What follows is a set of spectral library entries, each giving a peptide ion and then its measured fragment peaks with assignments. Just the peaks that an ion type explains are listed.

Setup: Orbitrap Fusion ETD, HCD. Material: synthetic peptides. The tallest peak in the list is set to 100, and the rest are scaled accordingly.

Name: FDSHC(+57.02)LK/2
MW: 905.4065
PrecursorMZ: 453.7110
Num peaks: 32
110.071 6 imm H
120.081 100 imm F
129.102 23 y1-H2O
130.086 12 y1-NH3
147.113 20 y1
197.103 2 internal SH-CO
225.098 7 internal SH
235.107 22 a2
260.196 5 y2
263.102 17 b2
279.147 8 y4++
298.097 4 internal HC(+57.02)
313.658 4 y5-H2O++
322.662 29 y5++
340.124 3 internal DSH
350.134 2 b3
371.172 4 y6-H2O++
380.176 18 y6++
385.129 12 internal SHC(+57.02)
411.179 2 internal HC(+57.02)L
420.227 27 y3
444.702 8 parent-H2O++
459.200 3 a4
487.190 3 b4
498.211 4 internal SHC(+57.02)L
500.157 8 internal DSHC(+57.02)
557.286 13 y4
626.305 2 y5-H2O
644.318 40 y5
647.221 6 b5
741.332 5 y6-H2O
759.343 39 y6
ID confidence: 0.99

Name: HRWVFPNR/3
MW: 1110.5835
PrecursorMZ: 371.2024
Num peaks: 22
110.071 28 imm H
112.087 4 imm R-NH3
120.081 100 imm F
159.092 13 imm W
175.119 45 y1
193.611 8 y3++
212.103 8 internal PN
240.627 16 b3++
272.134 7 y2-NH3
277.141 7 b2-NH3
289.162 9 y2
290.161 16 b4++
294.168 15 b2
368.203 7 y3-H2O
369.186 8 y3-NH3
386.214 76 y3
463.224 8 b3-NH3
480.244 13 b3
487.771 7 y7++
533.285 19 y4
551.318 16 a4
579.314 24 b4
ID confidence: 0.99